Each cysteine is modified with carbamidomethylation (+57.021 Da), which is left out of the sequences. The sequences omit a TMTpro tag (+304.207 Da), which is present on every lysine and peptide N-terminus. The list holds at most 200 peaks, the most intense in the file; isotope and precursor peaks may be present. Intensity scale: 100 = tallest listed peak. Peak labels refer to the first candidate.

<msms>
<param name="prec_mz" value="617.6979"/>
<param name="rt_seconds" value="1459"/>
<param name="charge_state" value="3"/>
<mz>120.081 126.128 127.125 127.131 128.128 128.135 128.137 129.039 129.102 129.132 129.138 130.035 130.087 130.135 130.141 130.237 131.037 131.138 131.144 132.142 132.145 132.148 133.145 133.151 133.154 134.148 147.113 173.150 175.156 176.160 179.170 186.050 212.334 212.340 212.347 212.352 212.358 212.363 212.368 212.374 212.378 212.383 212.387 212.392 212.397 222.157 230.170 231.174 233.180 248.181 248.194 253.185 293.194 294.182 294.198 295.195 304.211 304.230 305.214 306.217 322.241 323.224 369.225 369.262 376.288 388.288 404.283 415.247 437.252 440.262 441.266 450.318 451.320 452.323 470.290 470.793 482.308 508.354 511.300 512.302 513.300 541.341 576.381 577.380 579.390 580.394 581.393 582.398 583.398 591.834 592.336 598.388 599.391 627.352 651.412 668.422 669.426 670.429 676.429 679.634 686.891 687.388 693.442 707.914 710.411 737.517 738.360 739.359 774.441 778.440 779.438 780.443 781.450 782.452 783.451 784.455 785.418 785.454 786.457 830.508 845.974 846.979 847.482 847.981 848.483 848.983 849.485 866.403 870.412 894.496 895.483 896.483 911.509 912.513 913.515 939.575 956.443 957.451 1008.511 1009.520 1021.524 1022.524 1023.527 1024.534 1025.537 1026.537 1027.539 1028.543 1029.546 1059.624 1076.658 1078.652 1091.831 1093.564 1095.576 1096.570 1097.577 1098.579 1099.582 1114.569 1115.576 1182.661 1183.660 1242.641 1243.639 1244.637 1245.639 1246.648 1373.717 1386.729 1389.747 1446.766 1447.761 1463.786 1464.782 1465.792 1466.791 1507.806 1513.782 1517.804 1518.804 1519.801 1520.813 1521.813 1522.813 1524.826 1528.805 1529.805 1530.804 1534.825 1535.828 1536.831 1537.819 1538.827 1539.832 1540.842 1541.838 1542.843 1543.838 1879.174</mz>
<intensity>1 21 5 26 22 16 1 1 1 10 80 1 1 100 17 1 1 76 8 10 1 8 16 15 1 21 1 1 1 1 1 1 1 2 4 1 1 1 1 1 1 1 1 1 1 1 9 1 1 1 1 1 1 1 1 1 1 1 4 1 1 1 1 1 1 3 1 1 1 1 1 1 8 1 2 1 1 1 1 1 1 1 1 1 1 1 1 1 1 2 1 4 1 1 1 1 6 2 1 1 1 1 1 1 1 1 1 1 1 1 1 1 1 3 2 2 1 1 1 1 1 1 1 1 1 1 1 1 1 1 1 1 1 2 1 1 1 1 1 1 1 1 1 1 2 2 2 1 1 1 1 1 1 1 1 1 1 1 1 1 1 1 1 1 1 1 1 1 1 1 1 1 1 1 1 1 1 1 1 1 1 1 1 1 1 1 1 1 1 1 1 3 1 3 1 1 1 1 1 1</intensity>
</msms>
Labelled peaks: 451.320 is y1, 598.388 is y2, 669.426 is y3, 784.455 is y4, 912.513 is y5, 1027.539 is y6, 1114.569 is y7, 737.517 is b1, 369.262 is b1++, 939.575 is b3, 470.290 is b3++, 1182.661 is b5, 591.834 is b5++, 627.352 is b6++, 651.412 is y3-H2O, 894.496 is y5-H2O, 895.483 is y5-NH3, 120.081 is immonium F, 305.214 is cleaved tag, 126.128 is reporter ion, 127.125 is reporter ion, 127.131 is reporter ion, 128.128 is reporter ion, 128.135 is reporter ion, 128.137 is reporter ion, 129.132 is reporter ion, 129.138 is reporter ion, 130.135 is reporter ion, 130.141 is reporter ion, 131.138 is reporter ion, 131.144 is reporter ion, 132.142 is reporter ion, 132.145 is reporter ion, 132.148 is reporter ion, 133.145 is reporter ion, 133.151 is reporter ion, 133.154 is reporter ion, 134.148 is reporter ion, 306.217 is cleaved tag iso1, 452.323 is y1 iso1, 470.793 is b3++ iso1, 592.336 is b5++ iso1, 599.391 is y2 iso1, 670.429 is y3 iso1, 785.454 is y4 iso1, 786.457 is y4 iso2, 896.483 is y5-NH3 iso1, 913.515 is y5 iso1, 1028.543 is y6 iso1, 1029.546 is y6 iso2, 1115.576 is y7 iso1, 1183.660 is b5 iso1
Matches:
* KSDQDAFK	99%
PTMs: only the fixed ones
Elemental formula: C64[13C]21H138N14[15N]6O24
Calculated mass: 1850.0719 Da
Mass error: -0.0 ppm
Share of listed intensity explained: 82%
Bond coverage: 7 of 7
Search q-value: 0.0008
Residues the ladder does not order: none

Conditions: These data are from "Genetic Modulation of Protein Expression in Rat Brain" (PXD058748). The sample originates from Rattus norvegicus. Conditions of this sample: material: whole brain. The proteins were cleaved with trypsin. Data were collected with HCD fragmentation on Orbitrap Fusion.